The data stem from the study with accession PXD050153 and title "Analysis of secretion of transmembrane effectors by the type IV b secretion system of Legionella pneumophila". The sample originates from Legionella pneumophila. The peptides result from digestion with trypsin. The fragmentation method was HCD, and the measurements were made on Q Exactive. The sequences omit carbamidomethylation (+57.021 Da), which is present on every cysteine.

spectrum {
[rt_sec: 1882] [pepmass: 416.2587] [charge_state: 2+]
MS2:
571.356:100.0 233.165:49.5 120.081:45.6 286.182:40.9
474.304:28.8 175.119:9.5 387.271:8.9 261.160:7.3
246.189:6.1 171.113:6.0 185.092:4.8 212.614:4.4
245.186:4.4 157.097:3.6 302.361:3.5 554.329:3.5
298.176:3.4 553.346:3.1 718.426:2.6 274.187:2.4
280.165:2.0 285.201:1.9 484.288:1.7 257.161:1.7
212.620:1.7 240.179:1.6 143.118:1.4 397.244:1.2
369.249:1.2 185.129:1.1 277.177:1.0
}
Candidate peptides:
1. LFPSIVR, almost certain
Modifications: none
Calculated monoisotopic mass: 830.5014 Da
Mass error: +1.7 ppm
Share of listed intensity explained: 90%
Bonds covered: 6 of 6
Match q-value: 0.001
Precursor neutral mass: 830.503 Da
Peak annotations: F immonium (120.081); internal PS-28 (157.097); y1 (175.119); internal PS (185.092); a2 (233.165); y2-17 (257.161); b2 (261.160); y2 (274.187); y5-18^2+ (277.177); internal PSI-18 (280.165); y5^2+ (286.182); internal PSI (298.176); y3 (387.271); internal PSIV (397.244); y4 (474.304); y5-18 (553.346); y5-17 (554.329); y5 (571.356); y6 (718.426)